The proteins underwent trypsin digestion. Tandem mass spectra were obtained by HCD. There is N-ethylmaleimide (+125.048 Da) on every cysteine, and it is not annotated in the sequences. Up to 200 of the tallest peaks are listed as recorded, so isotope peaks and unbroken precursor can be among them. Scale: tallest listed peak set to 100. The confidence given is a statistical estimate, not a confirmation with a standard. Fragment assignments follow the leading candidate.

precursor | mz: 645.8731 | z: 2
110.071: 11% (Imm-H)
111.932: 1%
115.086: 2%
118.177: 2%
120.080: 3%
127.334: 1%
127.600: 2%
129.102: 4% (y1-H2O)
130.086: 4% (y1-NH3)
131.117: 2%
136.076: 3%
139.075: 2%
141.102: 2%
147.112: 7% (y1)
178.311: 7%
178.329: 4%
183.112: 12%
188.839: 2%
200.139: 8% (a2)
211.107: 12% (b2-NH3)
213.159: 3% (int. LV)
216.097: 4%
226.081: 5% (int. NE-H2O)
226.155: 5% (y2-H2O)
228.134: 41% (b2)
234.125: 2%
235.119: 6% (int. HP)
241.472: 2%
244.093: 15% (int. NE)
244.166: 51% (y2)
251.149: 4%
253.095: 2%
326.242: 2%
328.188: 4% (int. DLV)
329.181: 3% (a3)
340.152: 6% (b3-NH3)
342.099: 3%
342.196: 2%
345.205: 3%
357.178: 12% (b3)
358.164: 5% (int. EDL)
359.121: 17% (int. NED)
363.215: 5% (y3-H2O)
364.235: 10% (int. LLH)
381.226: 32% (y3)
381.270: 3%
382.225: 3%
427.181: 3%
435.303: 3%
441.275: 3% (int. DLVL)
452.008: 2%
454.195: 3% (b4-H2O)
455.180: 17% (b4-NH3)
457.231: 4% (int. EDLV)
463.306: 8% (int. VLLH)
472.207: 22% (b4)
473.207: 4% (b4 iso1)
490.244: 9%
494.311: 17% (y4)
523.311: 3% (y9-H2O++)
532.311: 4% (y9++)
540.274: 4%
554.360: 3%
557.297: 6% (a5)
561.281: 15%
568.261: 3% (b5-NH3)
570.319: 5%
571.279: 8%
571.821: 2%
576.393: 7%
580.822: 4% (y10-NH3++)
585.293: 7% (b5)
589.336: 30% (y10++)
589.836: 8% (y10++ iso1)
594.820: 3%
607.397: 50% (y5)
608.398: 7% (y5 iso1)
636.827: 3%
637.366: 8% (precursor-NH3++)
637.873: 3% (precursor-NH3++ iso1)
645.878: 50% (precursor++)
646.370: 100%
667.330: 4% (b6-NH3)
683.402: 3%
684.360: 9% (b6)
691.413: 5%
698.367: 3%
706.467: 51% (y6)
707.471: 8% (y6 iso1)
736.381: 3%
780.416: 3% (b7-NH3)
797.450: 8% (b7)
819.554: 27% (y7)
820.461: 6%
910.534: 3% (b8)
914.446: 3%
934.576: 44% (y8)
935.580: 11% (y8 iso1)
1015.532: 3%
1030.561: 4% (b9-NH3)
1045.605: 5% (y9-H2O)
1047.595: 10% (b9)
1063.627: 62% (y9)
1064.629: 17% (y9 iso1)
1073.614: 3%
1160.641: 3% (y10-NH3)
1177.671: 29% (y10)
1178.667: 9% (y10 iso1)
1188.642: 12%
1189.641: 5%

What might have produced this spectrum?
INEDLVLLHPK
Estimated confidence: 0.99

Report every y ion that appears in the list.
y1, y2, y3, y4, y5, y6, y7, y8, y9 and y10.

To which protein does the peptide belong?
Uncharacterized protein (AAT19DRAFT_12656, A0A2T0AGV3, Rhodotorula toruloides), residues 228 to 238 (not unique: other genes encoding it, 2).

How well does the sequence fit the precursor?
Computed m/z 645.8744, giving -2.1 ppm error.

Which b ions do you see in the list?
b2, b3, b4, b5, b6, b7, b8 and b9.